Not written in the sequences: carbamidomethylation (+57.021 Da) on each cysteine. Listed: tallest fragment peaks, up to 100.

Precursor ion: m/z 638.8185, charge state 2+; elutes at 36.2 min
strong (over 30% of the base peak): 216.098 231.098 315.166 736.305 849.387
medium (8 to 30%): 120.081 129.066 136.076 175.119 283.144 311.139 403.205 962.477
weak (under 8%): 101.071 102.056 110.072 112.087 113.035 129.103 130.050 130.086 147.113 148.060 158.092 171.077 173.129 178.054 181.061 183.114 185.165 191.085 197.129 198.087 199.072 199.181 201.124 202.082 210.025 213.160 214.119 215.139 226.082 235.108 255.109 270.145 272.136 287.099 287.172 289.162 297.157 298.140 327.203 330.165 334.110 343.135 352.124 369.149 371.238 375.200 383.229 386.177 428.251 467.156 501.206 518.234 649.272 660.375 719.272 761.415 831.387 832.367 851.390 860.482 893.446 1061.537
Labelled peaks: [(175.12, "y(1) +R"), (849.39, "y(6)"), (962.48, "y(7) +L"), (1061.54, "y(8) +V"), (216.10, "b(2) +QS"), (315.17, "b(3) +V"), (428.25, "b(4) +L"), (158.09, "y(1)-NH3"), (831.39, "y(6)-H2O"), (832.37, "y(6)-NH3"), (198.09, "b(2)-H2O"), (199.07, "b(2)-NH3"), (297.16, "b(3)-H2O"), (298.14, "b(3)-NH3"), (101.07, "a(1)"), (287.17, "a(3)"), (185.17, "int VL-CO"), (213.16, "int VL"), (102.06, "imm E"), (112.09, "imm R-NH3")]
Sequences that fit:
#1 QSVLMVEEWR (very likely)
Modifications: none
Theoretical neutral mass: 1275.6282 Da
Error: -4.5 ppm
Intensity explained: 45%
Bond coverage: 4 of 9
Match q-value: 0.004
Protein match: Calcium homeostasis modulator protein 3 (Calhm3, J3QMI4)
Position in protein: 73-82
Organism: Mus musculus
Residues the ladder does not order: Q1-S2, M5-W9

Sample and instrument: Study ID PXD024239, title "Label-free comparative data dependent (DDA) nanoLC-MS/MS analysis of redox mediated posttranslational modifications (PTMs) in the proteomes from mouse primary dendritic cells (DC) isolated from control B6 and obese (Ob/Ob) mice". This one is from Mus musculus. Splenic dendritic cells (Flt3-L expanded) lysed; reduced (TCEP), alkylated (iodoacetamide), digested with Lys-C, trypsin and Glu-C; C18 desalted. Easy nLC 1000, 120 min gradient, Q Exactive HF positive DDA top15 HCD; technical duplicates. enzyme=trypsin. Acquired on Q Exactive HF.